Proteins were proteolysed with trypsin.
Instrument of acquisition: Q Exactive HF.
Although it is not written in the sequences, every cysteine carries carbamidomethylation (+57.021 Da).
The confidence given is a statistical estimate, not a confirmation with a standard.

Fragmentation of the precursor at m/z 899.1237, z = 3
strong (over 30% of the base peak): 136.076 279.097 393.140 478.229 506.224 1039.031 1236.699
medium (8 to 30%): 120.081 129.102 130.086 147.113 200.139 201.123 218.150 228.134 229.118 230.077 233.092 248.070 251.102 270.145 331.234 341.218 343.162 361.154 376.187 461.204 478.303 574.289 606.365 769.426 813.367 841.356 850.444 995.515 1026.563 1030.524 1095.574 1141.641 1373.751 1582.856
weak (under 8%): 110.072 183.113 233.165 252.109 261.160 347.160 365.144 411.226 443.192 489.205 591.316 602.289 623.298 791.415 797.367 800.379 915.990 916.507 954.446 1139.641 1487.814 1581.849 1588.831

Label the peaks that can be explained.
110.072: imm H
120.081: imm F
129.102: y1-H2O
130.086: y1-NH3
136.076: imm Y
147.113: y1
200.139: y2-H2O
201.123: y2-NH3
218.150: y2
228.134: int. NL
230.077: int. DN
233.165: int. FL-CO
248.070: int. SC
251.102: a2
252.109: int. NH
261.160: int. FL
279.097: b2
331.234: y3
341.218: int. NLI
343.162: int. DNL
361.154: int. ISC
365.144: a3
393.140: b3
478.229: a4
478.303: y4
506.224: b4
602.289: b5-NH3
606.365: y6
769.426: y7
850.444: y16-NH3++
995.515: y18++
1026.563: y10
1030.524: y19-NH3++
1039.031: y19++
1095.574: y20++
1139.641: y11
1236.699: y12
1373.751: y13
1487.814: y14
1588.831: y15

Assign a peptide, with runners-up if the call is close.
YDNLISCIQTNHPLGSLYGAFLAK
Confidence: very strong
Alternatives: none close

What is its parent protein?
Uncharacterized protein (HCBAA847_0498, A0AAI8ML73), residues 194 to 217.

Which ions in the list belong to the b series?
b2, b3 and b4.